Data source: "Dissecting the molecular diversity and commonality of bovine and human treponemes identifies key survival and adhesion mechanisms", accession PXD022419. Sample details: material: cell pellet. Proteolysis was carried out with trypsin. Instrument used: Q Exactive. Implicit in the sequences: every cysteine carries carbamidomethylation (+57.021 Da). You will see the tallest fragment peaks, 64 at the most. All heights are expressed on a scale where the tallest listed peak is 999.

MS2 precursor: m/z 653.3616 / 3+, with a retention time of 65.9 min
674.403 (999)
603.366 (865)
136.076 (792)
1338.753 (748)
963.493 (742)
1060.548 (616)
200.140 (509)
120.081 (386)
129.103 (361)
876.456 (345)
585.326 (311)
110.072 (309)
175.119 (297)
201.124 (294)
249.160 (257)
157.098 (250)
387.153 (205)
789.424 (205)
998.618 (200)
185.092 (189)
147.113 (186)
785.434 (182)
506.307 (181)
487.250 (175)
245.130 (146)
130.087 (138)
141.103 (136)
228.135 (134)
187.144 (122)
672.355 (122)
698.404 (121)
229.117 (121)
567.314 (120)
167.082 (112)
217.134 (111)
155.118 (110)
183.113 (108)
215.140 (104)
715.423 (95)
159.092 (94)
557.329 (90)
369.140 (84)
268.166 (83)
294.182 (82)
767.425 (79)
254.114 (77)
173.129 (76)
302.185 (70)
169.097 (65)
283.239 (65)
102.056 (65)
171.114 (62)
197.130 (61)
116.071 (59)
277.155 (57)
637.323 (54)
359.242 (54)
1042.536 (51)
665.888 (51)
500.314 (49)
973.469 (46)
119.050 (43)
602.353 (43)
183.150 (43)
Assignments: 175.119 = y1; 359.242 = y3; 506.307 = y4; 603.366 = y5; 302.185 = y5++; 674.403 = y6; 789.424 = y7; 876.456 = y8; 963.493 = y9; 1060.548 = y10; 229.117 = b2; 585.326 = b5; 698.404 = b6; 785.434 = b7; 1042.536 = y10-H2O; 567.314 = b5-H2O; 767.425 = b7-H2O; 201.124 = a2; 557.329 = a5; 141.103 = internal-AP-CO; 157.098 = internal-PS-CO; 167.082 = internal-PS-H2O; 169.097 = internal-AP; 185.092 = internal-PS; 217.134 = internal-PF-CO; 245.130 = internal-PF; 387.153 = internal-PSSD; 120.081 = immonium F
ID: DLDKIISIPSSDAPFIAR (99%)
Mods: none | Formula: C88H144N22O28 | Calculated mass: 1957.0520 Da | Precursor mass error: +5.6 ppm | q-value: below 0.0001 | Source protein: Tetratricopeptide repeat protein (FUT82_04095, A0A0B7GWY1) | Neutral mass: 1957.063 Da | Residues the ladder does not order: D1-L2, D3-I5, I16-A17